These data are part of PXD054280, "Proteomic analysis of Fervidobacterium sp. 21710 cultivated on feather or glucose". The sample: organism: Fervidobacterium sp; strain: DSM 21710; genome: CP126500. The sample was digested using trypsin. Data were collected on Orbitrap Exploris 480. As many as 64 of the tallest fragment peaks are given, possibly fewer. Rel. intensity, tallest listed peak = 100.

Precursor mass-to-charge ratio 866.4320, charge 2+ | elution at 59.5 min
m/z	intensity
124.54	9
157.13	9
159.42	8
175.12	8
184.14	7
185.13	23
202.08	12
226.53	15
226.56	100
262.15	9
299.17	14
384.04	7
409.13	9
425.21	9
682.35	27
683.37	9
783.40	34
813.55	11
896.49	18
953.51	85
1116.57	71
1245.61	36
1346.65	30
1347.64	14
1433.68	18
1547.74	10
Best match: IANSTEYGLTGSLYSR (secure)
Calculated mass: 1730.8475 Da
Bonds covered: 12 of 15
Precursor neutral mass: 1730.849 Da
Order taken from the database: I1-A2, G11-L13
Ion assignments: y9 (953.51) | y10 (1116.57) | y11 (1245.61) | y7 (783.40) | y12 (1346.65) | y6 (682.35) | b2 (185.13) | y13 (1433.68) | y8 (896.49) | b3 (299.17) | NS internal (202.08) | y14 (1547.74) | a2 (157.13) | y3 (425.21) | y2 (262.15) | y1 (175.12)